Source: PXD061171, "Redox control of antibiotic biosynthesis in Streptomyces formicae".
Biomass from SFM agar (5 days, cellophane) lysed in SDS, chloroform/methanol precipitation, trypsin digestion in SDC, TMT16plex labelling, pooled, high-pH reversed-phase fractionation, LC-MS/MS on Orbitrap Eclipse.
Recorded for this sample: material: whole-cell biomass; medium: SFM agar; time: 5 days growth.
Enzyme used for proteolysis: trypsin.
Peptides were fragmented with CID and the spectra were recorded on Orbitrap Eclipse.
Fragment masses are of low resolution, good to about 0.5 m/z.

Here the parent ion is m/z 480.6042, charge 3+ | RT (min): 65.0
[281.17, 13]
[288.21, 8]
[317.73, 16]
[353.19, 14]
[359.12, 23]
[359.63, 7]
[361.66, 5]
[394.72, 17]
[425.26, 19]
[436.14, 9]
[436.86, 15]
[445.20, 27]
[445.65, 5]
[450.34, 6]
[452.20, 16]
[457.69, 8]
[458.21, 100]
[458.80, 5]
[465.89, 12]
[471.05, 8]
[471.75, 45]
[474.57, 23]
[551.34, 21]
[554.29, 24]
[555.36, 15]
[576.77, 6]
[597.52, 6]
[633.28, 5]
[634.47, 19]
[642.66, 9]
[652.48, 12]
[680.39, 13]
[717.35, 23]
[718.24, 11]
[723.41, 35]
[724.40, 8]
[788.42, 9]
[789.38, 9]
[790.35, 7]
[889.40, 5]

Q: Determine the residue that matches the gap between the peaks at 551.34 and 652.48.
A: Between the peaks lies a gap of 101.14, matching threonine (T), for which the residue mass is 101.05.

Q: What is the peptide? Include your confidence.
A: (tmtpro)-FVTAYEHIR, probability 0.99

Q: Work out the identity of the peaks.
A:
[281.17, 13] [n/a]
[288.21, 8] [y2]
[317.73, 16] [n/a]
[353.19, 14] [b4-H2O^2+]
[359.12, 23] [y5^2+]
[359.63, 7] [n/a]
[361.66, 5] [n/a]
[394.72, 17] [y6^2+]
[425.26, 19] [y3]
[436.14, 9] [n/a]
[436.86, 15] [n/a]
[445.20, 27] [y7^2+]
[445.65, 5] [n/a]
[450.34, 6] [n/a]
[452.20, 16] [b1]
[457.69, 8] [n/a]
[458.21, 100] [n/a]
[458.80, 5] [n/a]
[465.89, 12] [n/a]
[471.05, 8] [n/a]
[471.75, 45] [n/a]
[474.57, 23] [precursor-H2O^3+]
[551.34, 21] [b2]
[554.29, 24] [y4]
[555.36, 15] [n/a]
[576.77, 6] [b7^2+]
[597.52, 6] [n/a]
[633.28, 5] [b8^2+]
[634.47, 19] [b3-H2O]
[642.66, 9] [n/a]
[652.48, 12] [b3]
[680.39, 13] [n/a]
[717.35, 23] [y5]
[718.24, 11] [y5 isotope]
[723.41, 35] [b4]
[724.40, 8] [b4 isotope]
[788.42, 9] [y6]
[789.38, 9] [n/a]
[790.35, 7] [n/a]
[889.40, 5] [y7]

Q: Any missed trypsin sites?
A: Missed sites: 0.